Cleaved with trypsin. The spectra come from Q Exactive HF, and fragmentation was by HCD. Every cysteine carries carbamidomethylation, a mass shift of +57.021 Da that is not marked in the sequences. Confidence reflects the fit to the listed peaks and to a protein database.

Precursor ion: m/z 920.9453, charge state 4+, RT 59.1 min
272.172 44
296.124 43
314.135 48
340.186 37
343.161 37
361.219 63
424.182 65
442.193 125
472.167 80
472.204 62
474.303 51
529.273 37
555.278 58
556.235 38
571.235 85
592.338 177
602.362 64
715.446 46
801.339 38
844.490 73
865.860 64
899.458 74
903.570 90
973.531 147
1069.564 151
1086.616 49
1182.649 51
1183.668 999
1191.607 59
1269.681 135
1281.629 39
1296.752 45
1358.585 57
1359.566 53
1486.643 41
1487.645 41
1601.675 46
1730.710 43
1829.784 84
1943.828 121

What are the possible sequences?
1) DLNELEAAHSDYQDEVNPESQIPIEELQLSVR (prob. 0.99)

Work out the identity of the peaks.
1183.668: y10
592.338: y10^2
973.531: y8
442.193: int PESQ
1943.828: b17
1829.784: b16
844.490: y7
602.362: y5
865.860: b15^2
361.219: y3
472.204: b4
555.278: int PESQI
1358.585: b12
474.303: y4
1086.616: y9
314.135: int PES
715.446: y6
1601.675: b14
1296.752: y11
1730.710: b15
296.124: int PES-H2O
1487.645: b13 isotope
1486.643: b13
801.339: b14^2
343.161: b3
340.186: int PIE